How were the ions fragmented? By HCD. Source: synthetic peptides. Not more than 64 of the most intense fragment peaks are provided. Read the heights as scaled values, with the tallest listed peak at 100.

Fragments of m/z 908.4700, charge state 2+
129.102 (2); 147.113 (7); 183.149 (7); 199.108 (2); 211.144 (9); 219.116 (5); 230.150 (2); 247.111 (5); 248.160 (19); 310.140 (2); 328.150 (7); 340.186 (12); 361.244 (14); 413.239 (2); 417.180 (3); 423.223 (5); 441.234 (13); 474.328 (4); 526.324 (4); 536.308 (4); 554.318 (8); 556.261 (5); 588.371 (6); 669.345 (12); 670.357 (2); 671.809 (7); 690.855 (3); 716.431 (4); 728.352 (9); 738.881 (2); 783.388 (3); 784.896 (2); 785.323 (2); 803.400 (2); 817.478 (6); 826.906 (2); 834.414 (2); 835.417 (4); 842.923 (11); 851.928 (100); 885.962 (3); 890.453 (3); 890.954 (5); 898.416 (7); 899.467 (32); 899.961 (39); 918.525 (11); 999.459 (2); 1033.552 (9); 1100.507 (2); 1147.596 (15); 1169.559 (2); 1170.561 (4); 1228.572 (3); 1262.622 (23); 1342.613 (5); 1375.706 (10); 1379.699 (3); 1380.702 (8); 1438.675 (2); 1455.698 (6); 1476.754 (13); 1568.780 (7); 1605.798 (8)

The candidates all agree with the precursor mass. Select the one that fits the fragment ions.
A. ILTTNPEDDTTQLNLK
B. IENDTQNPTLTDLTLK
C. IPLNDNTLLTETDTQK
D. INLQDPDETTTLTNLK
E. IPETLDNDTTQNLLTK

E
How many b and y ions match? 6 for A, 6 for B, 5 for C, 4 for D and 30 for E.

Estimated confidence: 99%
Identified fragments:
y15++	851.928
prec-NH3++	899.961
prec-H2O++	899.467
y11+	1262.622
y2+	248.160
y10+	1147.596
y3+	361.244
y13+	1476.754
b4+	441.234
b6+	669.345
b3+	340.186
y8+	918.525
y15-H2O++	842.923
y12+	1375.706
b2+	211.144
y9+	1033.552
b5+	554.318
y14+	1605.798
a2+	183.149
b8+	898.416
internal PET	328.150
b14+	1568.780
y1+	147.113
y5+	588.371
y7+	817.478
b13+	1455.698
internal PETLD	556.261
b12+	1342.613
b4-H2O+	423.223
a5+	526.324
y4+	474.328
b5-H2O+	536.308
y6+	716.431
b7+	783.388
b11+	1228.572
b9+	999.459
internal PET-H2O	310.140
y2-H2O+	230.150
a4+	413.239
y13++	738.881
y1-H2O+	129.102
y14++	803.400
b13-NH3+	1438.675
b10+	1100.507